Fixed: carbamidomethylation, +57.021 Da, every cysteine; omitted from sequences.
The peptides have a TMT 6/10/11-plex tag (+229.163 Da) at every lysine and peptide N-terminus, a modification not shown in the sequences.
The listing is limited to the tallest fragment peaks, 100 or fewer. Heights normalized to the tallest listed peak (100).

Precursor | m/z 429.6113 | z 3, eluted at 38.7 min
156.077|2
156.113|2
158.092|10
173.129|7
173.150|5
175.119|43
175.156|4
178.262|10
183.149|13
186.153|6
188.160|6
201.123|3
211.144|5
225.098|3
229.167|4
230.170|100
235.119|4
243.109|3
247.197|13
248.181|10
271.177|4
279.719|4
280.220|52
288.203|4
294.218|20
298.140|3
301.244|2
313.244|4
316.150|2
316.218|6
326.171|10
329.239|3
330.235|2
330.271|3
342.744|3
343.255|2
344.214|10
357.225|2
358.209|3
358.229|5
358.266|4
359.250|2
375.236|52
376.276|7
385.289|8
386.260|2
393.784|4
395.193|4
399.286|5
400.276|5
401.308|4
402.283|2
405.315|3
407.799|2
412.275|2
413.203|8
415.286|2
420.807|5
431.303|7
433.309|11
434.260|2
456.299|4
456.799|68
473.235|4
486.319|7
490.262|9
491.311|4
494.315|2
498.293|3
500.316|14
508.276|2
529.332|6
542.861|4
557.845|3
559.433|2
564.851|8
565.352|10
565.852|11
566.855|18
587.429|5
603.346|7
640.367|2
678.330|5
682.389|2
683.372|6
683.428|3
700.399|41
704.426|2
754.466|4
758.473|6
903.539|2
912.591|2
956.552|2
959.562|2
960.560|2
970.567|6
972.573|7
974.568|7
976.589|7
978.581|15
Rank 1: KPIDSLR - confident
Modified residues: only the fixed ones
Elemental formula: C52[13C]8H105N13[15N]2O15
Matched intensity: 51%
Backbone bonds with an ion: 6 of 6
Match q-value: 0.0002
Neutral mass: 1285.812 Da
Explained peaks:
158.092 → y1-NH3
175.119 → y1
230.170 → intact tag
271.177 → y2-NH3
288.203 → y2
294.218 → b1 2+
298.140 → int IDS-H2O
316.150 → int IDS
326.171 → int PID
342.744 → b2 2+
357.225 → y3-H2O
358.209 → y3-NH3
375.236 → y3
399.286 → b3 2+
413.203 → int PIDS
456.799 → b4 2+
473.235 → y4-NH3
490.262 → y4
491.311 → b5-H2O 2+
500.316 → b5 2+
559.433 → a1
587.429 → b1
603.346 → y5
682.389 → y6-H2O
683.372 → y6-NH3
700.399 → y6
912.591 → b4

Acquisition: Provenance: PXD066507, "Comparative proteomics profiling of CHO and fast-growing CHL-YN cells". Source organism: Cricetulus griseus. The digest was prepared with trypsin. Fragment spectra were generated by HCD and measured on Orbitrap Fusion Lumos.